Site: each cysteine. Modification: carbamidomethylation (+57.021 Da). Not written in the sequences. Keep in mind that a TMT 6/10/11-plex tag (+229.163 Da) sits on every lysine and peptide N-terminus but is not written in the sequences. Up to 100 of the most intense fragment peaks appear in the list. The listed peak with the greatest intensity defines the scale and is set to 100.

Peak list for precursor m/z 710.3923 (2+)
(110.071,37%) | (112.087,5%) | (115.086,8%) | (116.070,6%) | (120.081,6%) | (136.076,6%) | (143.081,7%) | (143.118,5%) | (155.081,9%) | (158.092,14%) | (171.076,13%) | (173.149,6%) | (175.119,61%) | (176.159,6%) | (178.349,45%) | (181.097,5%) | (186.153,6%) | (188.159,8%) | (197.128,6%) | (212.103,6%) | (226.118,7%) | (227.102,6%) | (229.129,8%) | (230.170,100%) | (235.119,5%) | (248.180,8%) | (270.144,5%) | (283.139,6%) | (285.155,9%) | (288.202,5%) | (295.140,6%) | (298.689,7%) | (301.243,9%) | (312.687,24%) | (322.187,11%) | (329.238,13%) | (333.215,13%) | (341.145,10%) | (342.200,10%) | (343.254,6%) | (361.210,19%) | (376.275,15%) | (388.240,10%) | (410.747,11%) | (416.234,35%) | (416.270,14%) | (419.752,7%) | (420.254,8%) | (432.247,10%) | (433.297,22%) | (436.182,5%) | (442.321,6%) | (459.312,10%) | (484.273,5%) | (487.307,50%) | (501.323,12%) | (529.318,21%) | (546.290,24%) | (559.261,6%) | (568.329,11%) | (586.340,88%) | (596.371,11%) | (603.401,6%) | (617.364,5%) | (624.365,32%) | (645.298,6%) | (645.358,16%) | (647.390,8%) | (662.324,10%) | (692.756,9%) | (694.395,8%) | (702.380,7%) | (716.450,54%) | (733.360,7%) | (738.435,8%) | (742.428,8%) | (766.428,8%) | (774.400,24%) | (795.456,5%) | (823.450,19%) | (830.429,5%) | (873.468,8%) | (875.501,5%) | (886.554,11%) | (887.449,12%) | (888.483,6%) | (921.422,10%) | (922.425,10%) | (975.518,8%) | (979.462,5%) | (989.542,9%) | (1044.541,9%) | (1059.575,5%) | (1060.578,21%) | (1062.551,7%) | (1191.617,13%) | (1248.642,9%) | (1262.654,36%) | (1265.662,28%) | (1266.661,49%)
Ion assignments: 175.119 y1, 1059.575 y10, 361.210 b1, 432.247 b2, 546.290 b3, 645.358 b4, 774.400 b5, 158.092 y1-NH3, 229.129 y2-NH3, 333.215 a1, 617.364 a4, 112.087 R-NH3 immonium, 230.170 tag ion
Potential peptides:
1) MANVELSSLAR (very likely, 90%)
Modified residues: only the fixed ones
Calculated mass: 1418.7754 Da
Error: -3.8 ppm
Bond coverage: 6 of 10
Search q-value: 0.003
Neutral mass: 1418.770 Da
Order not fixed by the main ion series: L6-A10

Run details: The study covers Homo sapiens and Mus musculus. Recorded for this sample: material: patient-derived xenograft tumor; clinical group: ER-positive breast cancer; fraction: 04. The peptides come from proteins digested with trypsin. The measurements used LTQ Orbitrap as the mass spectrometer and HCD for fragmentation.